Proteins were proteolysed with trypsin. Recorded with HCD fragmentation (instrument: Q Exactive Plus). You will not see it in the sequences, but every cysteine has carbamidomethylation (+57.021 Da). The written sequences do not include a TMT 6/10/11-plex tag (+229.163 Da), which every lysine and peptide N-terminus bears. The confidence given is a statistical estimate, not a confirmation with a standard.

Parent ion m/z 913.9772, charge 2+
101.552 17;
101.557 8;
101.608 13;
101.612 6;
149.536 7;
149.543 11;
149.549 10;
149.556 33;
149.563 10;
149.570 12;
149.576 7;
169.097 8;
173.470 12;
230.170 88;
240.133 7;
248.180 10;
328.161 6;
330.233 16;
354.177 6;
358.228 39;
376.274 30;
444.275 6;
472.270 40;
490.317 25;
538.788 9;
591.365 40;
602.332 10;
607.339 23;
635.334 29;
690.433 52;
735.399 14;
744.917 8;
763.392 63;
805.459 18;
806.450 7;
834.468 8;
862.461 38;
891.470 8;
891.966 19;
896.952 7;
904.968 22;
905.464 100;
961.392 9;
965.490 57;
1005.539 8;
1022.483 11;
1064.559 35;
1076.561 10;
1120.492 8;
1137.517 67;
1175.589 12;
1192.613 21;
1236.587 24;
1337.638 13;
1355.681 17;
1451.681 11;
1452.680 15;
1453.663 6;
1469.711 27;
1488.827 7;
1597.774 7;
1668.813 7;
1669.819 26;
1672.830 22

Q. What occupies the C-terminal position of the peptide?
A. Lysine, i.e. K.

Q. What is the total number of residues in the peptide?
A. The peptide is 11 residues long.

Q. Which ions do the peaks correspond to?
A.
y1 +K: 376.274
y2 +N: 490.317
y3 +T: 591.365
y4 +V: 690.433
y5 +D: 805.459
y6 +C: 965.490
y7 +V: 1064.559
y8 +Q: 1192.613
y9 +Y: 1355.681
y10 +N: 1469.711
b1 +Q: 358.228
b2 +N: 472.270
b3 +Y: 635.334
b4 +Q: 763.392
b5 +V: 862.461
b6 +C: 1022.483
b7 +D: 1137.517
b8 +V: 1236.587
b9 +T: 1337.638
b10 +N: 1451.681
y8-NH3: 1175.589
b7-NH3: 1120.492
a1: 330.233
a2: 444.275
a3: 607.339
a4: 735.399
a5: 834.468
precursor-H2O(2+): 904.968
precursor-NH3(2+): 905.464
tag ion: 230.170
b10 iso1: 1452.680

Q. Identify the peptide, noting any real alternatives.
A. QNYQVCDVTNK
Probability correct: 99%

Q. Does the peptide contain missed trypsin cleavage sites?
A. None present.

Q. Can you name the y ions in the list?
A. y1, y2, y3, y4, y5, y6, y7, y8, y9 and y10.